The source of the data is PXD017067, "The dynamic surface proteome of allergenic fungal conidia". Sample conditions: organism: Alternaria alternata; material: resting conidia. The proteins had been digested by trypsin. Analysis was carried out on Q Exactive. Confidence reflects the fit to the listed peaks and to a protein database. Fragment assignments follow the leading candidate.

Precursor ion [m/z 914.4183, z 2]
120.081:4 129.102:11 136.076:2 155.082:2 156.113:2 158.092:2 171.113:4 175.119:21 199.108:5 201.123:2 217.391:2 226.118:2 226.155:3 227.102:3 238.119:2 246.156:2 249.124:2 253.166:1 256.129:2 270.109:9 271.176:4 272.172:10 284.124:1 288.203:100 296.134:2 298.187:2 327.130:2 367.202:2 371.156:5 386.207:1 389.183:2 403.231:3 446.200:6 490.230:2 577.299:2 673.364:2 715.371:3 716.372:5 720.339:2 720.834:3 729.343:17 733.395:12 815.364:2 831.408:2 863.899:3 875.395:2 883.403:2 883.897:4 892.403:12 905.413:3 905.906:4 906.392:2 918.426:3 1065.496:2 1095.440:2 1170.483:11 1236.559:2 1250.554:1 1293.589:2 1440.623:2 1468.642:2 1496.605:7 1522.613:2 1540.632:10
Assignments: 175.12: y1 +R | 288.20: y2 +I | 403.23: y3 +D | 733.40: y6 +SSR | 729.34: y13^2 | 815.36: y15^2 +GD | 863.90: y16^2 +P | 199.11: b2 +TP | 256.13: b3 +G | 371.16: b4 +D | 1095.44: b11 | 1540.63: b15 | 158.09: y1-17 | 271.18: y2-17 | 386.21: y3-17 | 716.37: y6-17 | 918.43: y8-17 | 1065.50: y9-17 | 1236.56: y11-17 | 1293.59: y12-17 | 720.34: y13-18^2 | 720.83: y13-17^2 | 238.12: b3-18 | 1522.61: b15-18 | 171.11: a2 | 905.41: prec-18^2 | 905.91: prec-17^2 | 155.08: internal PG | 270.11: internal PGD | 446.20: internal DSSR | 120.08: imm(F)
Suggested sequence: TPGDFGGNFSDSSRDIR
Certainty: almost certain, 99%
Mods: none | Elemental formula: C76H114N24O29 | Calculated monoisotopic mass: 1826.8184 Da | Explained intensity: 69% | Neutral mass: 1826.822 Da